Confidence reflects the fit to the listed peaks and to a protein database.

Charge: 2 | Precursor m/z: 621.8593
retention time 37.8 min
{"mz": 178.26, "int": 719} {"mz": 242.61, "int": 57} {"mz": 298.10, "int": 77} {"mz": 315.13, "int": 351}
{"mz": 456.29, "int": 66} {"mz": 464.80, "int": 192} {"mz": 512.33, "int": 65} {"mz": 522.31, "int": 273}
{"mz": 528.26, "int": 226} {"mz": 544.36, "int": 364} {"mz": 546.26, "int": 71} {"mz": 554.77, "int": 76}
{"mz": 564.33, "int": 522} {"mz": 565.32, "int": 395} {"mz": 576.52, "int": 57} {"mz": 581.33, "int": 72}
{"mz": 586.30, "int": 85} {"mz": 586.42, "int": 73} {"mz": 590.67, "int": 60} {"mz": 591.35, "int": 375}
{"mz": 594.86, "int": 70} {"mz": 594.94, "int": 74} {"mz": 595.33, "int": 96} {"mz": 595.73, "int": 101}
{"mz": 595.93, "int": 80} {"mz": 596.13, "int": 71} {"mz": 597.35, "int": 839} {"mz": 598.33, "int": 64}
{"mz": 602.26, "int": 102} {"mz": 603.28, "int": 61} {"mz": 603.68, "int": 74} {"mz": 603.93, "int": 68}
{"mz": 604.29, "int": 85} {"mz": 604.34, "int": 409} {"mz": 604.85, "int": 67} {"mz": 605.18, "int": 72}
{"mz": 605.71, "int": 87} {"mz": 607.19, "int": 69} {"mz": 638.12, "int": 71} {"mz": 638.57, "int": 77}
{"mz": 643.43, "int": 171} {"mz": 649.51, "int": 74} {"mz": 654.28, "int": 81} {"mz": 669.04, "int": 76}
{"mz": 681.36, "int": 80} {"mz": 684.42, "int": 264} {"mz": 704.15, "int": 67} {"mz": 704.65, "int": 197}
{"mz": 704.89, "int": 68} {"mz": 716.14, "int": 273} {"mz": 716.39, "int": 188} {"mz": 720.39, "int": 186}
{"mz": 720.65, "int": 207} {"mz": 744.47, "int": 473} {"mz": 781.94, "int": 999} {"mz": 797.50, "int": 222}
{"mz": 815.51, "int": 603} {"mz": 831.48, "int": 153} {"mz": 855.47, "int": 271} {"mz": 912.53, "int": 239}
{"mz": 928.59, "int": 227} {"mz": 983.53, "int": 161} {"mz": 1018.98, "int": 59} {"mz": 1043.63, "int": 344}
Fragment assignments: 544.36 is y4 | 643.43 is y5 +V | 744.47 is y6 +T | 815.51 is y7 +A | 928.59 is y8 +L | 464.80 is y8^2+ | 1043.63 is y9 +D | 522.31 is y9^2+ | 315.13 is b3 +AQD | 855.47 is b8 | 983.53 is b9 +Q | 797.50 is y7-H2O | 298.10 is b3-NH3 | 681.36 is b7-H2O | 512.33 is internal VRQK
Proposed peptide: AQDLATVRQKL
ID confidence: secure
Molecular formula: C53H95N17O17
Monoisotopic mass: 1241.7092 Da
Precursor mass error: -4.1 ppm
Backbone bonds with an ion: 8 of 10
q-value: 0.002
Species: Homo sapiens

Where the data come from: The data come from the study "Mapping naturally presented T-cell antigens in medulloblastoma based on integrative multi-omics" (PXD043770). Sample: Homo sapiens. Recorded for this sample: material: brain tumor tissue; clinical group: medulloblastoma; extract: HLA class I immunoprecipitation (W6/32). Enzyme field: none; sample not digested. Fragmentation was carried out by CID, with Orbitrap Fusion Lumos as the instrument.